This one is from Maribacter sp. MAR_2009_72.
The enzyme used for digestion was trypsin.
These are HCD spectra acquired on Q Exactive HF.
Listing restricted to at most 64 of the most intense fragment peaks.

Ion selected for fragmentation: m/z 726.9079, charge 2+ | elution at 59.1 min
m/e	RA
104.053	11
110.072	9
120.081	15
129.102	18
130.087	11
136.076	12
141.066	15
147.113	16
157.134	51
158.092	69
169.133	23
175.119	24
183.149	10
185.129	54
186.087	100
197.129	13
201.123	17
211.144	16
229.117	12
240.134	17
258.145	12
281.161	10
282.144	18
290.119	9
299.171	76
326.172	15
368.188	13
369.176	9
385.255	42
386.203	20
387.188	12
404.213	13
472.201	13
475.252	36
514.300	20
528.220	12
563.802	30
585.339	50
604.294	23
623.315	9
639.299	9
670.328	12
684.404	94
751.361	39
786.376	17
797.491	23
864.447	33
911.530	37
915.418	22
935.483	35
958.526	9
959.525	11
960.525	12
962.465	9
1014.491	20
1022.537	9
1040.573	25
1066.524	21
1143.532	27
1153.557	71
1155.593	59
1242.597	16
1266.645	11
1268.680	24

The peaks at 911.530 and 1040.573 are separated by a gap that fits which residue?
The spacing comes out at 129.043. That corresponds to glutamate (E), residue mass 129.043.

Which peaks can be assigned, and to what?
175.12: y1; 385.26: y3; 514.30: y4; 585.34: y5; 684.40: y6; 797.49: y7; 911.53: y8; 1040.57: y9; 1155.59: y10; 1268.68: y11; 185.13: b2; 158.09: y1-NH3; 639.30: b6-NH3; 157.13: a2; 472.20: LDEN internal

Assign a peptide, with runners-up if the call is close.
ALLDENIVAEPIR (secure, 99%)
Apparently also in the isolation window: NAISMAIFEAQEK (2+, m/z 726.36): 147.11: y1; 186.09: b2; 299.17: b3; 386.20: b4; 404.21: y3; 475.25: y4; 604.29: y5; 751.36: y6; 864.45: y7; 935.48: y8; 1066.52: y9; 1153.56: y10; 1266.65: y11